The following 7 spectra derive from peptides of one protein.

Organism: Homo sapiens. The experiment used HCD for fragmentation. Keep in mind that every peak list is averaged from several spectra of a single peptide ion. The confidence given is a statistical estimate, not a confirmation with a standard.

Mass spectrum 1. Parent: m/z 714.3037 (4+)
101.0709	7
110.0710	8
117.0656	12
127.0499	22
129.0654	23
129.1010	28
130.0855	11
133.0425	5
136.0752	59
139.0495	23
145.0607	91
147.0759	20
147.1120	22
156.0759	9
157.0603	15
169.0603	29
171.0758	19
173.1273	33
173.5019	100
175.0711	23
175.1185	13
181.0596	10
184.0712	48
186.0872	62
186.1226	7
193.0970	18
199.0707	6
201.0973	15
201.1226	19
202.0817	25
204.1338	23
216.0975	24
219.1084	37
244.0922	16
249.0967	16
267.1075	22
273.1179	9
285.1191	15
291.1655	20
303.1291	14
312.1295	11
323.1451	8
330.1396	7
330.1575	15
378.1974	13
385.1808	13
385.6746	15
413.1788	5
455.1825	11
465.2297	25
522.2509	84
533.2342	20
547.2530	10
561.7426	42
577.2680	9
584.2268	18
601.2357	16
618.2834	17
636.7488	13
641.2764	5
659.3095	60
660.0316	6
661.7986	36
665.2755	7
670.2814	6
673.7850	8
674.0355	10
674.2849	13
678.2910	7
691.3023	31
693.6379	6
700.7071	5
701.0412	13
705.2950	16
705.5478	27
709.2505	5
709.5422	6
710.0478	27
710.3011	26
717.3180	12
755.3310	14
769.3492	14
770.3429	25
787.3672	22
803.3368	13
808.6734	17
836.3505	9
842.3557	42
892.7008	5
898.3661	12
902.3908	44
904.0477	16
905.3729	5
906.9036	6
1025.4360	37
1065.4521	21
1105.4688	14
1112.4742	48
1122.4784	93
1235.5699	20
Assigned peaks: 147.1120 y(1), 204.1338 y(2), 291.1655 y(3), 378.1974 y(4), 465.2297 y(5), 522.2509 y(6), 659.3095 y(7), 330.1575 y(7)^2+, 787.3672 y(8), 902.3908 y(9), 1065.4521 y(10), 533.2342 y(10)^2+, 1122.4784 y(11), 561.7426 y(11)^2+, 1235.5699 y(12), 618.2834 y(12)^2+, 661.7986 y(13)^2+, 769.3492 y(15)^2+, 906.9036 y(18)^2+, 693.6379 y(20)^3+, 755.3310 y(22)^3+, 808.6734 y(23)^3+, 842.3557 y(24)^3+, 904.0477 y(26)^3+, 678.2910 y(26)^4+, 145.0607 b(2), 202.0817 b(3), 330.1396 b(4), 129.1010 y(1)-H2O, 130.0855 y(1)-NH3, 186.1226 y(2)-H2O, 770.3429 y(8)-NH3, 385.1808 y(8)-H2O^2+, 385.6746 y(8)-NH3^2+, 717.3180 y(14)-NH3^2+, 127.0499 b(2)-H2O, 184.0712 b(3)-H2O, 312.1295 b(4)-H2O, 413.1788 b(5)-H2O, 117.0656 a(2), 710.0478 parent-NH3^4+, 147.0759 int. SS-CO, 157.0603 int. SS-H2O, 173.1273 int. SL-CO, 175.0711 int. SS, 186.0872 int. GQ, 201.1226 int. SL, 216.0975 int. SQ, 244.0922 int. DQ, 249.0967 int. HE-H2O, 267.1075 int. HE, 273.1179 int. SGQ, 285.1191 int. SSQ-H2O, 303.1291 int. SSQ, 323.1451 int. GQH, 455.1825 int. HEST, 101.0709 imm Q, 110.0710 imm H, 133.0425 imm C(cam), 136.0752 imm Y, 710.3011 parent-NH3^4+ isotope
Suggested sequence: GSGQTC[Carbamidomethyl]GQHESTSSQSLGYDQHGSSSGK
Estimated confidence: secure
Runners-up: none

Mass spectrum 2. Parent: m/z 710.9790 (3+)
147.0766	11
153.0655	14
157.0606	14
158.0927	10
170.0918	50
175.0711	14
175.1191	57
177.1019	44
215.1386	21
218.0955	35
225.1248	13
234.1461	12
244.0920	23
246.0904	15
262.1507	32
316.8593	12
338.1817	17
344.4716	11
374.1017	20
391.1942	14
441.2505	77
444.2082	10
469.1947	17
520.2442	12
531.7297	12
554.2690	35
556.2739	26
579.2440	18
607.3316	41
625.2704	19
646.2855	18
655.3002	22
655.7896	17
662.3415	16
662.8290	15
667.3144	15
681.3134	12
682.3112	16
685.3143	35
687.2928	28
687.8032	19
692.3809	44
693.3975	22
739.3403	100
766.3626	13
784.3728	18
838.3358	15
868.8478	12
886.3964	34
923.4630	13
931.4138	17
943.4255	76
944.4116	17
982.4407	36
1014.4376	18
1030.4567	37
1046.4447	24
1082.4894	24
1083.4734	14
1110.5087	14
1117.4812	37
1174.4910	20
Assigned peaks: 175.1191 y(1), 262.1507 y(2), 391.1942 y(3), 554.2690 y(4), 682.3112 y(5), 739.3403 y(6), 943.4255 y(8), 1030.4567 y(9), 1117.4812 y(10), 685.3143 b(7), 886.3964 b(10), 1014.4376 b(11), 158.0927 y(1)-NH3, 1083.4734 b(12)-H2O, 687.8032 b(15)-H2O^2+, 177.1019 a(2)
Suggested sequence: GFGQHGTGSGQSSGFGQYESR
Estimated confidence: secure
Runners-up: none

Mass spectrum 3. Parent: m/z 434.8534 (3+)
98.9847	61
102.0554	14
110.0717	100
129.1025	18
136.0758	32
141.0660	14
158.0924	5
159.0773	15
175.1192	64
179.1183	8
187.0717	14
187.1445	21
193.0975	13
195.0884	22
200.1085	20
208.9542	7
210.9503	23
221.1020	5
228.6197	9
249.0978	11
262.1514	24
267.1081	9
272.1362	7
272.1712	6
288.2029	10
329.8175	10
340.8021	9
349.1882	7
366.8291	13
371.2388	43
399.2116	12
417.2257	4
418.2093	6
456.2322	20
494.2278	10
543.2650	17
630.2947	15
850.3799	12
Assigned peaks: 175.1192 y(1), 262.1514 y(2), 399.2116 y(3), 200.1085 y(3)^2+, 456.2322 y(4), 228.6197 y(4)^2+, 543.2650 y(5), 272.1362 y(5)^2+, 630.2947 y(6), 850.3799 y(8), 494.2278 y(9)^2+, 329.8175 y(9)^3+, 187.0717 b(2), 158.0924 y(1)-NH3, 159.0773 a(2), 195.0884 int. HG, 249.0978 int. EH-H2O, 267.1081 int. EH, 102.0554 imm E, 110.0717 imm H, 136.0758 imm Y
Suggested sequence: GEEHGYSSGHSR
Estimated confidence: secure
Runners-up: none

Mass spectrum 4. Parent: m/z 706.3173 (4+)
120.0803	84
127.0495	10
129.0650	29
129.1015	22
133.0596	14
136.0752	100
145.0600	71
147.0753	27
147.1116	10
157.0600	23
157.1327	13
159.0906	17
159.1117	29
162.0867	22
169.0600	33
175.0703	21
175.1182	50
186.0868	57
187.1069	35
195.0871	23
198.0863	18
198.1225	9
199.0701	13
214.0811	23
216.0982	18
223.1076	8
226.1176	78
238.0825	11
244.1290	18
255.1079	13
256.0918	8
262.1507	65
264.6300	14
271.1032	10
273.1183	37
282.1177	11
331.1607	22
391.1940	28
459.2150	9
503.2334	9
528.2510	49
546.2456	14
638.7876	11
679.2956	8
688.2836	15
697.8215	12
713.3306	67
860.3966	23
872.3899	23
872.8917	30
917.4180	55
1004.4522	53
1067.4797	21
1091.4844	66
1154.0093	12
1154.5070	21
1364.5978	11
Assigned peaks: 175.1182 y(1), 262.1507 y(2), 391.1940 y(3), 528.2510 y(4), 264.6300 y(4)^2+, 713.3306 y(6), 860.3966 y(7), 917.4180 y(8), 459.2150 y(8)^2+, 1004.4522 y(9), 1091.4844 y(10), 546.2456 y(10)^2+, 638.7876 y(12)^2+, 872.3899 y(17)^2+, 1154.0093 y(23)^2+, 145.0600 b(2), 244.1290 b(3), 331.1607 b(4), 127.0495 b(2)-H2O, 226.1176 b(3)-H2O, 147.0753 int. SS-CO, 157.0600 int. SS-H2O, 159.1117 int. SV-CO, 175.0703 int. SS, 186.0868 int. GQ, 187.1069 int. SV, 195.0871 int. HG, 198.0863 int. QS-H2O, 216.0982 int. QS, 255.1079 int. SGQ-H2O, 273.1183 int. SGQ, 282.1177 int. HGS, 120.0803 imm F, 872.8917 y(17)^2+ isotope, 1154.5070 y(23)^2+ isotope
Suggested sequence: GSVSGQSSGFGQHGSVSGQSSGFGQHESR
Estimated confidence: secure
Runners-up: none

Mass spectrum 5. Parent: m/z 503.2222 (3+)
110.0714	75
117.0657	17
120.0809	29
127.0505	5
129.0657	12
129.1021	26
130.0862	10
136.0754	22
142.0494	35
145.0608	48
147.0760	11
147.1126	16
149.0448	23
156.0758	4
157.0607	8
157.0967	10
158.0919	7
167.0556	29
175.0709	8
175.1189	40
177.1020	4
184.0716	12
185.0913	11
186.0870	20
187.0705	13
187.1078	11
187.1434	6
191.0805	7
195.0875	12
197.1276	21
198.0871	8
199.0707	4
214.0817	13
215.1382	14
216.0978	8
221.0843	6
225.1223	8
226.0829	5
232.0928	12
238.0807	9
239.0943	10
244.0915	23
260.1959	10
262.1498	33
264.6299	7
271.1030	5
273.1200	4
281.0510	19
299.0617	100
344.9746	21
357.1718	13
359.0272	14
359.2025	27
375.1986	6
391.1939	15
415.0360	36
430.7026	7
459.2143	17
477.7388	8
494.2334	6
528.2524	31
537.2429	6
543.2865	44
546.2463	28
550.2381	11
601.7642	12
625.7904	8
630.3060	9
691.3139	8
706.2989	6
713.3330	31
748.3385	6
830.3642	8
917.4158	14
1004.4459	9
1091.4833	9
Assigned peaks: 175.1189 y(1), 262.1498 y(2), 391.1939 y(3), 528.2524 y(4), 264.6299 y(4)^2+, 713.3330 y(6), 357.1718 y(6)^2+, 430.7026 y(7)^2+, 917.4158 y(8), 459.2143 y(8)^2+, 1004.4459 y(9), 1091.4833 y(10), 546.2463 y(10)^2+, 145.0608 b(2), 232.0928 b(3), 158.0919 y(1)-NH3, 537.2429 y(10)-H2O^2+, 601.7642 y(11)-NH3^2+, 127.0505 b(2)-H2O, 214.0817 b(3)-H2O, 271.1030 b(4)-H2O, 117.0657 a(2), 273.1200 int. SGQ, 110.0714 imm H, 120.0809 imm F
Suggested sequence: SGSGQSSGFGQHESR
Estimated confidence: secure
Runners-up: none

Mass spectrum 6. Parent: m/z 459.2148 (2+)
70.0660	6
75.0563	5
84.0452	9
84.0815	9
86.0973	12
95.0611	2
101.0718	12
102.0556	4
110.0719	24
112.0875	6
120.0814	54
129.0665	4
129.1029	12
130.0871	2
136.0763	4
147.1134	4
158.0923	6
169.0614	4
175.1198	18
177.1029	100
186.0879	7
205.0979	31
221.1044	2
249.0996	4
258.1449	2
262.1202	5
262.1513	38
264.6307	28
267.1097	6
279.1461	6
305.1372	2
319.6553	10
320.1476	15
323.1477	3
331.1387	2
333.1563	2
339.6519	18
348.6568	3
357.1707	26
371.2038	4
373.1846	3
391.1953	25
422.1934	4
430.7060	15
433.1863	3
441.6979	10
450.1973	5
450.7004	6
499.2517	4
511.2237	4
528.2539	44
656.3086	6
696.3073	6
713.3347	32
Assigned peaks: 175.1198 y(1), 262.1513 y(2), 391.1953 y(3), 528.2539 y(4), 264.6307 y(4)^2+, 656.3086 y(5), 713.3347 y(6), 357.1707 y(6)^2+, 430.7060 y(7)^2+, 205.0979 b(2), 262.1202 b(3), 158.0923 y(1)-NH3, 373.1846 y(3)-H2O, 511.2237 y(4)-NH3, 319.6553 y(5)-H2O^2+, 320.1476 y(5)-NH3^2+, 696.3073 y(6)-NH3, 348.6568 y(6)-NH3^2+, 422.1934 y(7)-NH3^2+, 177.1029 a(2), 450.7004 parent-NH3^2+, 186.0879 int. GQ, 249.0996 int. HE-H2O, 267.1097 int. HE, 323.1477 int. GQH, 333.1563 int. FGQ, 84.0452 imm E-H2O, 101.0718 imm Q, 102.0556 imm E, 110.0719 imm H, 112.0875 imm R-NH3, 120.0814 imm F
Suggested sequence: GFGQHESR
Estimated confidence: secure
Runners-up: none

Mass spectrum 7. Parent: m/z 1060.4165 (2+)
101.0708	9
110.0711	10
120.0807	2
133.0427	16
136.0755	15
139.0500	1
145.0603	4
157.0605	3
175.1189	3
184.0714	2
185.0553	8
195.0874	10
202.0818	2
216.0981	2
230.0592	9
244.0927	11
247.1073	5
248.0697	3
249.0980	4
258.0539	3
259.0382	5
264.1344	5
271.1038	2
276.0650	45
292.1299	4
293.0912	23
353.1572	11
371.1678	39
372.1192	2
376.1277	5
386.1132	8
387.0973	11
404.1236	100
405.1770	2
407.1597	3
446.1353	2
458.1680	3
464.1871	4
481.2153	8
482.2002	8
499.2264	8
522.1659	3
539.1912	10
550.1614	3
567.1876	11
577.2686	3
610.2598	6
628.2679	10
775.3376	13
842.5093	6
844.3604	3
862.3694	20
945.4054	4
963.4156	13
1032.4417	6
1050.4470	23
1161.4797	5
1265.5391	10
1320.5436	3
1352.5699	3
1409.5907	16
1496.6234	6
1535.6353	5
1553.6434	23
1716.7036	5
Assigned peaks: 371.1678 y(4), 499.2264 y(5), 628.2679 y(6), 775.3376 y(7), 862.3694 y(8), 963.4156 y(9), 1050.4470 y(10), 1265.5391 y(12), 1352.5699 y(13), 1409.5907 y(14), 1496.6234 y(15), 1553.6434 y(16), 1716.7036 y(17), 276.0650 b(2), 404.1236 b(3), 567.1876 b(4), 216.0981 y(3)-H2O, 353.1572 y(4)-H2O, 481.2153 y(5)-H2O, 482.2002 y(5)-NH3, 610.2598 y(6)-H2O, 844.3604 y(8)-H2O, 945.4054 y(9)-H2O, 1032.4417 y(10)-H2O, 1161.4797 y(11)-NH3, 1535.6353 y(16)-H2O, 258.0539 b(2)-H2O, 386.1132 b(3)-H2O, 387.0973 b(3)-NH3, 550.1614 b(4)-NH3, 133.0427 a(1), 248.0697 a(2), 376.1277 a(3), 539.1912 a(4), 145.0603 int. GS, 184.0714 int. GSG-H2O, 195.0874 int. HG, 202.0818 int. GSG, 244.0927 int. DQ, 264.1344 int. QY-CO, 292.1299 int. QY, 405.1770 int. FEQ, 407.1597 int. DQY, 101.0708 imm Q, 110.0711 imm H, 120.0807 imm F, 136.0755 imm Y
Suggested sequence: C[Carbamidomethyl]DQYGSGSSQSTSFEQHGTG
Estimated confidence: secure
Runners-up: none

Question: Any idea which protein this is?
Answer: Filaggrin-2 (FLG2, Q5D862).